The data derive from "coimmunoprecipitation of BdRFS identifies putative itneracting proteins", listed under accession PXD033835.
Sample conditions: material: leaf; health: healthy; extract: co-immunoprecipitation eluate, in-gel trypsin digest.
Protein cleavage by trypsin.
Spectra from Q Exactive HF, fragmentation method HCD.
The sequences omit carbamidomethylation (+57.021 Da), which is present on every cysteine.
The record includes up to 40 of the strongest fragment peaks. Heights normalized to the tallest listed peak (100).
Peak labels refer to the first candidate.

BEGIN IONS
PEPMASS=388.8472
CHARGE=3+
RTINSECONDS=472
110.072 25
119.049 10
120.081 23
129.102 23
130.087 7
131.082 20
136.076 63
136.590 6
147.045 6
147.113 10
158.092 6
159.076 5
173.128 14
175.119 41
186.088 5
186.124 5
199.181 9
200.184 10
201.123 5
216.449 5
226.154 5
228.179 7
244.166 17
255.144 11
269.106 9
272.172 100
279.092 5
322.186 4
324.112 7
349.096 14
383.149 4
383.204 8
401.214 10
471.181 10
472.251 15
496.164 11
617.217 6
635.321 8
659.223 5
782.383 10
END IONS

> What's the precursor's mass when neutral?
M = (m/z − 1.00728) × 3 = 1163.520 Da.

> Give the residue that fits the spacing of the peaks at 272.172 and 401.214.
The two peaks differ by 129.042; this matches glutamate (E), residue mass 129.043.

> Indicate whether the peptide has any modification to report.
No, none to report.

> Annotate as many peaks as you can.
175.12 -> y1 | 272.17 -> y2 | 136.59 -> y2²⁺ | 401.21 -> y3 | 472.25 -> y4 | 635.32 -> y5 | 782.38 -> y6 | 383.15 -> b3 | 158.09 -> y1-NH3 | 255.14 -> y2-NH3 | 383.20 -> y3-H2O | 269.11 -> int(MH) | 110.07 -> immonium H | 120.08 -> immonium F | 136.08 -> immonium Y

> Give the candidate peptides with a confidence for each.
NMHFYAEPR - very high

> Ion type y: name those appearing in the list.
y1, y2, y3, y4, y5 and y6.

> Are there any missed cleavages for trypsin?
Missed cleavages: none.

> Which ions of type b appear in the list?
b3.